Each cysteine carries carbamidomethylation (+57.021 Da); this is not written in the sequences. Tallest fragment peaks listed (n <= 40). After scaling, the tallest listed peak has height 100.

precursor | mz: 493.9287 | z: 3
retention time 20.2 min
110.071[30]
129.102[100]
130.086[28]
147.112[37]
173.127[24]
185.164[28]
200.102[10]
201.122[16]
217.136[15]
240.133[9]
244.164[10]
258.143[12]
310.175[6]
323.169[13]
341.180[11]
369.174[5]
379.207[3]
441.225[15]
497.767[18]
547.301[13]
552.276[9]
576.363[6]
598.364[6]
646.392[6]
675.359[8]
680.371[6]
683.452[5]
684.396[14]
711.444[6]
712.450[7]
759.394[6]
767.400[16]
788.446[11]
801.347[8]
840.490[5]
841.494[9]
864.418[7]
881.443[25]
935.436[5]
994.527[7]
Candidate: EGSLVINSKNQYK (secure, 99%)
Modifications: none; Calculated mass: 1478.7729 Da; Matched intensity: 54%; Backbone bonds with an ion: 8 of 12; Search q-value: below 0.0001; Species: Homo sapiens
Annotated peaks: 147.112 [y1 +K] | 310.175 [y2 +Y] | 552.276 [y4 +NQ] | 680.371 [y5 +K] | 767.400 [y6 +S] | 881.443 [y7 +N] | 441.225 [y7(2+)] | 994.527 [y8 +I] | 497.767 [y8(2+)] | 547.301 [y9(2+) +V] | 129.102 [y1-H2O] | 130.086 [y1-NH3] | 864.418 [y7-NH3] | 369.174 [b4-H2O] | 240.133 [int(GSL-H2O)] | 258.143 [int(GSL)]

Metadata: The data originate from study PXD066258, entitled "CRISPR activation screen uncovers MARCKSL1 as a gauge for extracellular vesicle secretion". Sampled organism(s): Homo sapiens. The study asks how cells balance plasma membrane budding and late endosome fusion in extracellular vesicle release, following up a CRISPRa screen that identified MARCKSL1 as a regulator of CD63 surface display. These runs are gel bands from TurboID proximity biotinylation pull-downs used to find MARCKSL1 interaction partners in human cells. The peptides come from proteins digested with trypsin. The data were collected using HCD fragmentation.